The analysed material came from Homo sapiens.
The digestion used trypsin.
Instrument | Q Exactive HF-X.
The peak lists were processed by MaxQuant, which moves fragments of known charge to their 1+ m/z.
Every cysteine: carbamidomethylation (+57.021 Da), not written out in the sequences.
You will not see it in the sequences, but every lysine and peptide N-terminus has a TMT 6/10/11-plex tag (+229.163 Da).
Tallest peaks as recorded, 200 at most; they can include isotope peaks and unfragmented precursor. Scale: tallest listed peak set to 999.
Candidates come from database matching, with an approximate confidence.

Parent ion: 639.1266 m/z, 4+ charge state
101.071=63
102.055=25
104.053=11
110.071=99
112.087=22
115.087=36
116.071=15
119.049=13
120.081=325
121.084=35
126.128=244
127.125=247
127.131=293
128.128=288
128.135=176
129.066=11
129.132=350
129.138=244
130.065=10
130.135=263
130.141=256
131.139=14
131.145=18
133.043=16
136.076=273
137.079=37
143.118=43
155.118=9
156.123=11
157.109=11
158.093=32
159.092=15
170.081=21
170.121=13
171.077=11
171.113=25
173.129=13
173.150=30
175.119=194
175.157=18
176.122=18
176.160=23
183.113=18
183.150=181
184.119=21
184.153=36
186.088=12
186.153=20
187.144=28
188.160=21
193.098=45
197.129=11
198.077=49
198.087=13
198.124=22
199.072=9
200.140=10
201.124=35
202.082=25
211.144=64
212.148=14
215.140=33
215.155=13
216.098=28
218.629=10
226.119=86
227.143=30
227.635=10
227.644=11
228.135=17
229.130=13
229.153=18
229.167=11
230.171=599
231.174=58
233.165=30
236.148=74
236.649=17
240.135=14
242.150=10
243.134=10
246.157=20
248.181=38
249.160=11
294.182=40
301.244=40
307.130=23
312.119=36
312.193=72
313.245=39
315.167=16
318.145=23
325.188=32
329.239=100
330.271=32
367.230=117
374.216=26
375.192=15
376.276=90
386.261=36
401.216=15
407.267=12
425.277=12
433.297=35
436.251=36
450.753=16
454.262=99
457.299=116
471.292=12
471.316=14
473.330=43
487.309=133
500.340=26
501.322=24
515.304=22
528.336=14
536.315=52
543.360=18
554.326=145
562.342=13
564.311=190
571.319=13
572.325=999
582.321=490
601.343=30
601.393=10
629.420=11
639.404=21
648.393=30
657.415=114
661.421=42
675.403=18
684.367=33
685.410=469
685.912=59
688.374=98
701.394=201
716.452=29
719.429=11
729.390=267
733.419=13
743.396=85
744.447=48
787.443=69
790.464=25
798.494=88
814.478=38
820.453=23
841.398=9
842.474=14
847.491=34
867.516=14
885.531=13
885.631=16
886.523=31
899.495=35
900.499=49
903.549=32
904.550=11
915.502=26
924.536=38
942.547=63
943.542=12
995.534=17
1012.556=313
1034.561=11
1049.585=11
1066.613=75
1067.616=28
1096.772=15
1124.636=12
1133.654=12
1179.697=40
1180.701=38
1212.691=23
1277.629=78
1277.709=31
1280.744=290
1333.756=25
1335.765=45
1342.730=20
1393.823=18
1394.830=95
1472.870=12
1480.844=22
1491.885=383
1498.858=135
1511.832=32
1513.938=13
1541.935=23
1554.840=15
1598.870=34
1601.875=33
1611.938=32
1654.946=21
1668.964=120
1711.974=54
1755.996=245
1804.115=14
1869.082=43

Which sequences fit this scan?
VQDILSGIEKPQVSNIQAR, probability 99%

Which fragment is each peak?
175.119: y1; 246.157: y2; 374.216: y3; 601.343: y5; 688.374: y6; 787.443: y7; 915.502: y8; 1012.556: y9; 1498.858: y11; 1611.938: y12; 1668.964: y13; 1755.996: y14; 1869.082: y15; 329.239: b1; 457.299: b2; 572.325: b3; 685.410: b4; 798.494: b5; 885.531: b6; 942.547: b7; 1541.935: b10; 157.109: y1-H2O; 158.093: y1-NH3; 229.130: y2-NH3; 995.534: y9-NH3; 1480.844: y11-H2O; 867.516: b6-H2O; 924.536: b7-H2O; 301.244: a1; 657.415: a4; 1513.938: a10; 315.167: internal-QVS; 325.188: internal-PQV; 101.071: imm Q; 102.055: imm E; 112.087: imm R-NH3; 230.171: tag ion; 126.128: reporter; 127.125: reporter; 127.131: reporter; 128.128: reporter; 128.135: reporter; 129.132: reporter; 129.138: reporter; 130.135: reporter; 130.141: reporter; 131.139: reporter; 131.145: reporter; 176.122: y1 iso1; 231.174: tag ion iso1